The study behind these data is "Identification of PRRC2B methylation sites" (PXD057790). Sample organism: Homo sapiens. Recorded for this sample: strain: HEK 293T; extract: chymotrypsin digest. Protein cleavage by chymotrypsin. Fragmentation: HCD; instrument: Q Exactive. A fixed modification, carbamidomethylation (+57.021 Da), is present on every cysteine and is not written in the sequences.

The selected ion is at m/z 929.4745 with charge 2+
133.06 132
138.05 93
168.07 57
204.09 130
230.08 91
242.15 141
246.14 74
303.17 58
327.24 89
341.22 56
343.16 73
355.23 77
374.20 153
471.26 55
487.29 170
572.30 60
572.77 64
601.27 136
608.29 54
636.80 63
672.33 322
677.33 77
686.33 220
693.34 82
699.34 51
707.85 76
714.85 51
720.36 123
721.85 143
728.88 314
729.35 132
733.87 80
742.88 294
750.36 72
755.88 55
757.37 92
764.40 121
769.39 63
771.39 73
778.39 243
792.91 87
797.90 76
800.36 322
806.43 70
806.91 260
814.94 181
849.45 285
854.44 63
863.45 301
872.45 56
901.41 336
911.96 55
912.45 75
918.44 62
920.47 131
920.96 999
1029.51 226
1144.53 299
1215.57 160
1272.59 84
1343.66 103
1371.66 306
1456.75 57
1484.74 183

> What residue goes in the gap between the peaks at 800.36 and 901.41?
Observed difference: 101.05. Matching residue: threonine (T). Residue mass: 101.05.

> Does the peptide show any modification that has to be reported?
No reportable modification.

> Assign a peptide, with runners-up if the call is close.
NDSQRQATKDAGVIAGLN - 99%

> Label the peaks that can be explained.
133.06: y1; 246.14: y2; 303.17: y3; 374.20: y4; 487.29: y5; 814.94: y16++; 872.45: y17++; 230.08: b2; 601.27: b5; 800.36: b7; 901.41: b8; 1029.51: b9; 1144.53: b10; 572.77: b10++; 1215.57: b11; 608.29: b11++; 1272.59: b12; 636.80: b12++; 1371.66: b13; 686.33: b13++; 1484.74: b14; 742.88: b14++; 778.39: b15++; 806.91: b16++; 863.45: b17++; 806.43: y16-NH3++; 677.33: b13-H2O++; 733.87: b14-H2O++; 769.39: b15-H2O++; 797.90: b16-H2O++; 854.44: b17-H2O++; 1343.66: a13; 1456.75: a14; 920.47: parent-H2O++; 920.96: parent-NH3++; 242.15: internal IAG; 341.22: internal AGVI; 343.16: internal DAGV; 355.23: internal IAGL

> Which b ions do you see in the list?
b2, b5, b7, b8, b9, b10, b11, b12, b13, b14, b15, b16 and b17.